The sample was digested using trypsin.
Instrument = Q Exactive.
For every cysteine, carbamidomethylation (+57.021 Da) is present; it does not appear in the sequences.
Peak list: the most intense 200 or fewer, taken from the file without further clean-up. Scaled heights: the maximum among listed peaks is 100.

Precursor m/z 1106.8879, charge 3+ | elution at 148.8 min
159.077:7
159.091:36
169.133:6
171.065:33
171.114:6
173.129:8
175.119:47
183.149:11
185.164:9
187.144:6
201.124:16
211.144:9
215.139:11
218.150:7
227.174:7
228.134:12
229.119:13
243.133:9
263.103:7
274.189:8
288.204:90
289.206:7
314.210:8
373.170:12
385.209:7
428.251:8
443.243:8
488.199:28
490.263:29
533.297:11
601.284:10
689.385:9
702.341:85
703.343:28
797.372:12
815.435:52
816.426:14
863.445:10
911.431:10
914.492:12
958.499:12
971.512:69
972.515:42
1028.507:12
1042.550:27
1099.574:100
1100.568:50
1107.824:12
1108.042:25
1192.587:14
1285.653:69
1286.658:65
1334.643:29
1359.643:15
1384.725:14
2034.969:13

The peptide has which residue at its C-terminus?
Arginine, written R.

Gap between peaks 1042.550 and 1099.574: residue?
The peaks are 57.024 apart, matching glycine (G) with residue mass 57.021.

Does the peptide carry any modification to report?
Nope.

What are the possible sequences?
#1 FDTSDEVKDALLSGDIDLVWGAGVLPDSDIR [very strong]

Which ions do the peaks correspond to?
159.091,imm W
173.129,internal LS-CO
175.119,y_1
183.149,internal LP-CO
201.124,internal LS
211.144,internal LP
227.174,internal LL
228.134,internal AGV
229.119,internal EV
263.103,b_2
288.204,y_2
289.206,y_2 isotope
314.210,internal LLS
373.170,internal LSGD
428.251,internal KDAL
490.263,y_4
702.341,y_6
703.343,y_6 isotope
797.372,b_15(2+)
815.435,y_7
911.431,b_17(2+)
914.492,y_8
971.512,y_9
972.515,y_9 isotope
1042.550,y_10
1099.574,y_11
1100.568,y_11 isotope
1285.653,y_12
1286.658,y_12 isotope
1334.643,b_12
1384.725,y_13

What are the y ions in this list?
y1, y2, y4, y6, y7, y8, y9, y10, y11, y12 and y13.

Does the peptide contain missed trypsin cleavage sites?
The missed-cleavage count is 1, with no cut after K8.

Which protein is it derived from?
Solute-binding protein family 5 domain-containing protein (THAPSDRAFT_bd938, B8LEL7, Thalassiosira pseudonana), residues 446 to 476.

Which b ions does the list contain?
b2, b12, b15 and b17.